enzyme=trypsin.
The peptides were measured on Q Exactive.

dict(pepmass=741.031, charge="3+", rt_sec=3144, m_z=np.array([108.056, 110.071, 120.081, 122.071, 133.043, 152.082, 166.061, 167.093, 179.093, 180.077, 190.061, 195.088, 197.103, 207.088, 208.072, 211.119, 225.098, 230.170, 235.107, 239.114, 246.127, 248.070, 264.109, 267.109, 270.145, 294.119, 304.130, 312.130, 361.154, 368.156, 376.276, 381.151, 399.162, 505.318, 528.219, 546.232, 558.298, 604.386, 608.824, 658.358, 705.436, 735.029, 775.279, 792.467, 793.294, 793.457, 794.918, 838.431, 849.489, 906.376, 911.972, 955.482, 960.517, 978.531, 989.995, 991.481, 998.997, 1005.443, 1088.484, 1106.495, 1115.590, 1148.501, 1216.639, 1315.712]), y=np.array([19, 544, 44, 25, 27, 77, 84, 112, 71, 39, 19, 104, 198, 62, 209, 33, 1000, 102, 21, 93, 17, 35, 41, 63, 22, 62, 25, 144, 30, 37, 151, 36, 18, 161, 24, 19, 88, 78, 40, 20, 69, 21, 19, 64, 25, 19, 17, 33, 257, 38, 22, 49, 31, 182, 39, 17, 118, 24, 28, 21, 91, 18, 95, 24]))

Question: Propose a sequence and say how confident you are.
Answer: SHSSFSC(cam)LVTHEGSTVEK(tmt) (confidence 99%)

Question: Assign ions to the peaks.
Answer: 225.10 b2, 110.07 immonium H, 849.49 y6, 197.10 a2, 978.53 y7, 505.32 y2, 376.28 y1, 312.13 b3, 999.00 y16++, 230.17 tag ion, 1216.64 y9, 239.11 internal TH, 1115.59 y8, 558.30 y8++, 604.39 y3, 705.44 y4, 792.47 y5, 267.11 internal HE, 294.12 b3-H2O, 207.09 b2-H2O, 955.48 y15++, 120.08 immonium F, 608.82 y9++, 990.00 y16-H2O++, 906.38 b8, 368.16 internal THE, 381.15 b4-H2O, 248.07 internal SC(cam), 211.12 internal TH-CO, 838.43 y13++, 960.52 y7-H2O, 361.15 internal SC(cam)L, 1088.48 b10-H2O, 133.04 immonium C(cam), 793.29 b7, 1315.71 y10, 1005.44 b9, 528.22 b5-H2O, 911.97 y14++, 235.11 internal SF, 1106.50 b10, 735.03 precursor-H2O+++, 658.36 y10++, 775.28 b7-H2O, 546.23 b5, 399.16 b4, 794.92 y12++

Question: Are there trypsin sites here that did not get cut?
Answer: Count: 0.